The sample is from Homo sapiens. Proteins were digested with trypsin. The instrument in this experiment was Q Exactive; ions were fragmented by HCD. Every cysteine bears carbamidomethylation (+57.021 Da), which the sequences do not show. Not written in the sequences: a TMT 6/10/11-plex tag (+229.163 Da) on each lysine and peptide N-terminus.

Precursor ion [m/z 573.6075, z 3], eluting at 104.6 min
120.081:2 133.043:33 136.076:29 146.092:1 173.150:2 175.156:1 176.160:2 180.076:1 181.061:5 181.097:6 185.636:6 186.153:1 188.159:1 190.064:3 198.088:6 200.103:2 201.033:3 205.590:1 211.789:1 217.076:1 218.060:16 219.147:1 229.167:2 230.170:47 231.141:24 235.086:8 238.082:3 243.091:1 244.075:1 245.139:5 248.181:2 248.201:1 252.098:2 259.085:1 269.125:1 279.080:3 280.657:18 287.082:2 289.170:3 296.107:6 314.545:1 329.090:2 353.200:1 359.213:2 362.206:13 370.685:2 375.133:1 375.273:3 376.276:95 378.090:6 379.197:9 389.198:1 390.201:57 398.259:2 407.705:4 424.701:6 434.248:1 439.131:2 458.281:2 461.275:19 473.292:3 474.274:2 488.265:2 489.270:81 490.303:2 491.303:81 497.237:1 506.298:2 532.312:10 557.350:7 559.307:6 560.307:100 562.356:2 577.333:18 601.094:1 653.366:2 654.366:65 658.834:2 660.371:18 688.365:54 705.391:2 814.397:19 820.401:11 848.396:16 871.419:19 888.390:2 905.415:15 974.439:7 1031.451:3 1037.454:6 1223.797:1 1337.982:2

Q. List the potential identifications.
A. CVAQCGCYDK
Match confidence: 0.99
Other contenders: none found

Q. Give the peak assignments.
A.
y1	376.276
y2	491.303
y3	654.366
y4	814.397
y4(2+)	407.705
y5	871.419
y6	1031.451
b1	390.201
b2	489.270
b3	560.307
b4	688.365
b5	848.396
b6	905.415
y2-H2O	473.292
y2-NH3	474.274
b6-NH3	888.390
a1	362.206
a2	461.275
a3	532.312
a4	660.371
a5	820.401
internal CG-CO	190.064
internal AQ	200.103
internal CG	218.060
internal CGC	378.090
internal CYD	439.131
C(cam) immonium	133.043
Y immonium	136.076
intact tag	230.170

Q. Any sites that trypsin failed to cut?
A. No site was missed.

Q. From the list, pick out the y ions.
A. y1, y2, y3, y4, y5 and y6.

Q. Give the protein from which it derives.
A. Mucin-5B (MUC5B, Q9HC84), residues 1214 to 1223.

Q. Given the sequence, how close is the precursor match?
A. The calculated m/z is 573.6070, so the error is +0.9 ppm.